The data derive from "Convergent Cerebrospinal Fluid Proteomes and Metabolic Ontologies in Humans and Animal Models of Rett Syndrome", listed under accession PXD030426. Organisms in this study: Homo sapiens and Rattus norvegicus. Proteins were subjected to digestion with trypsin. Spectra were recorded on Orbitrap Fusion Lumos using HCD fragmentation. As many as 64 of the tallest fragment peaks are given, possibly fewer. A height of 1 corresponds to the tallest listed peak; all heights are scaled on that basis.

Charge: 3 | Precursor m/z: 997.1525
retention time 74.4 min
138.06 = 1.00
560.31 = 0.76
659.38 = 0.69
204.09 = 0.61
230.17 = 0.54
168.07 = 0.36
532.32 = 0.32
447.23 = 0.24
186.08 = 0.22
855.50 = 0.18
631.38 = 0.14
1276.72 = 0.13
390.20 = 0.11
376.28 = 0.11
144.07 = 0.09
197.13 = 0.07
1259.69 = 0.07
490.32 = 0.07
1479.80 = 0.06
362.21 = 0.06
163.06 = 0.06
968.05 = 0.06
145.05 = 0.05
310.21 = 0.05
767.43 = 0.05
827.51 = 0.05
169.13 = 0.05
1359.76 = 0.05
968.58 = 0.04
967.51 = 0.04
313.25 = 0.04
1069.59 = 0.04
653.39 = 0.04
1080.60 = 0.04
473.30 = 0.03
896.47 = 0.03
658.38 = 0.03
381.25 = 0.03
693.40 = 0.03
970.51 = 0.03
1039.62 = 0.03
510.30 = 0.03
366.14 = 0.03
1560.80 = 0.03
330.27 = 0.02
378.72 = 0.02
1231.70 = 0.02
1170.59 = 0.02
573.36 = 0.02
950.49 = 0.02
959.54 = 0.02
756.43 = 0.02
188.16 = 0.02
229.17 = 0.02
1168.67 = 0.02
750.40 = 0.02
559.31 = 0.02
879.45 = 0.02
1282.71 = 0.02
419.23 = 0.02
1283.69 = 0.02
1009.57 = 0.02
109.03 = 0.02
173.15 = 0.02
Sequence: (tmt)-C(cam)GLVPVLAENYN(HexNAc2Hex4)K(tmt) (confidence 0.90)
PTMs: a TMT 6/10/11-plex tag on the N-terminus, carbamidomethylation on C1, an N-glycan of composition HexNAc2Hex4 on N12 and a TMT 6/10/11-plex tag on K13; Precursor mass error: -1.5 ppm; Intensity explained: 91%; Bond coverage: 12 of 12; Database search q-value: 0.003; Protein match: Serotransferrin (TF, P02787); Location: 421-433; Species: Homo sapiens; Measured neutral mass: 2988.436 Da
What each peak is: y1 = 376.28 | y2 = 490.32 | y3 = 653.39 | y4 = 767.43 | y5 = 896.47 | y6 = 967.51 | y7 = 1080.60 | y9 = 1276.72 | b1 = 390.20 | b2 = 447.23 | b3 = 560.31 | b4 = 659.38 | b5 = 756.43 | b6 = 855.50 | b7 = 968.58 | b8 = 1039.62 | b9 = 1168.67 | b10 = 1282.71 | y2-NH3 = 473.30 | y4-NH3 = 750.40 | y5-NH3 = 879.45 | y6-NH3 = 950.49 | y9-NH3 = 1259.69 | a1 = 362.21 | a2 = 419.23 | a3 = 532.32 | a4 = 631.38 | a6 = 827.51 | oxonium HexNAc fragment = 138.06 | oxonium HexNAc fragment = 144.07 | oxonium HexNAc-2H2O = 168.07 | oxonium HexNAc-H2O = 186.08 | oxonium HexNAc = 204.09 | oxonium HexHexNAc = 366.14 | Y0++ = 968.05 | Y1++ = 1069.59 | internal VP-CO = 169.13 | internal VP = 197.13 | internal LVP = 310.21 | internal PVLA = 381.25 | internal PVLAE = 510.30 | intact tag = 230.17